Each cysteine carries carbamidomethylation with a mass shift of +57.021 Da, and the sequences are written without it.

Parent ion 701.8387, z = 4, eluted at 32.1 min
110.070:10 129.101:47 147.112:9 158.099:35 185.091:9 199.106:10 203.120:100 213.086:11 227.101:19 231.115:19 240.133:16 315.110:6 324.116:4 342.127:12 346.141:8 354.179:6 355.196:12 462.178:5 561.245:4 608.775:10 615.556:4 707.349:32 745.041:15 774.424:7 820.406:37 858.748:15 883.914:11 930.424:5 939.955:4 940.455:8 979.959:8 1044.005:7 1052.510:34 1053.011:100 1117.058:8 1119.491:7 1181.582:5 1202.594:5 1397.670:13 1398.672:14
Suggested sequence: unassigned
Neutral mass: 2803.326 Da

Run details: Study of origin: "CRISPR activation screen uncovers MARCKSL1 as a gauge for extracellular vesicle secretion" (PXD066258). Taxonomy: Homo sapiens. The study asks how cells balance plasma membrane budding and late endosome fusion in extracellular vesicle release, following up a CRISPRa screen that identified MARCKSL1 as a regulator of CD63 surface display. These runs are gel bands from TurboID proximity biotinylation pull-downs used to find MARCKSL1 interaction partners in human cells. The sample was digested using trypsin. Spectra were acquired by HCD fragmentation.